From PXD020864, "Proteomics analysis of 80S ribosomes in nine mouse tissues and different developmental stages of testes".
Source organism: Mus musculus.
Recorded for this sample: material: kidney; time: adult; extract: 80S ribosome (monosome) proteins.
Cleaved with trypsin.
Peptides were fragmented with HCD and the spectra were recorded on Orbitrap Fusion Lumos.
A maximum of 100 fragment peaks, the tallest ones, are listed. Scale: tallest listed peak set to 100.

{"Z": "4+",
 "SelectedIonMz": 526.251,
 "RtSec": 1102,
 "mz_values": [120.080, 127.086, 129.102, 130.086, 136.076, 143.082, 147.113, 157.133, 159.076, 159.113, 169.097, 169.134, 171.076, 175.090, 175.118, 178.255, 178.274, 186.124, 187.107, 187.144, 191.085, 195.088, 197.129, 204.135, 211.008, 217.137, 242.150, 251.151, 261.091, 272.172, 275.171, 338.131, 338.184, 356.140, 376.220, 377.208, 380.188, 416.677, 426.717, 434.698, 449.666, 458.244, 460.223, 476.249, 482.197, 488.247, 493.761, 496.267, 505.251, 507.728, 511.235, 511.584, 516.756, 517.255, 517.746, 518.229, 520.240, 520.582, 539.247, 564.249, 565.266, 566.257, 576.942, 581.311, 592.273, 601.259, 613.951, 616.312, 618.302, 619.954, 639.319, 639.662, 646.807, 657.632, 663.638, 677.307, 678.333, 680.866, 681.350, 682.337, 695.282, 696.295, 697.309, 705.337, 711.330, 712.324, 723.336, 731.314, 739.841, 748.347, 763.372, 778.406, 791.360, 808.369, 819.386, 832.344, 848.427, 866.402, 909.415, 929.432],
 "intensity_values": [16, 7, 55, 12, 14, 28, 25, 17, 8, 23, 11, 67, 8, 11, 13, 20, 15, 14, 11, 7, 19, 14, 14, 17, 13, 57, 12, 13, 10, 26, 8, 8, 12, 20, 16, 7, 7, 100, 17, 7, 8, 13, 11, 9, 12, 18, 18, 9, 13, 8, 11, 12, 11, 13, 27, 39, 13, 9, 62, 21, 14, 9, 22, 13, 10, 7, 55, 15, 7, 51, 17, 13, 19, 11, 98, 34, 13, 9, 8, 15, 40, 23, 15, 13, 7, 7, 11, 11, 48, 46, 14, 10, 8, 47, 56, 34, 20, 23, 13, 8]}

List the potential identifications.
1. LMELHGEGGSSGKAAGDETGAK (98%)

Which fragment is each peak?
129.102 is y(1)-18 | 130.086 is y(1)-17 | 147.113 is y(1) | 217.137 is a(2) | 275.171 is y(3) | 376.220 is y(4) | 511.235 is internal MELH | 539.247 is y(18)(3+) | 576.942 is y(19)(3+) | 618.302 is y(14)(2+) | 619.954 is y(20)(3+) | 646.807 is y(15)(2+) | 663.638 is y(21)(3+) | 677.307 is y(7) | 711.330 is y(16)(2+) | 731.314 is y(8)-17 | 739.841 is y(17)(2+) | 748.347 is y(8) | 808.369 is y(18)(2+) | 819.386 is y(9) | 929.432 is y(20)(2+)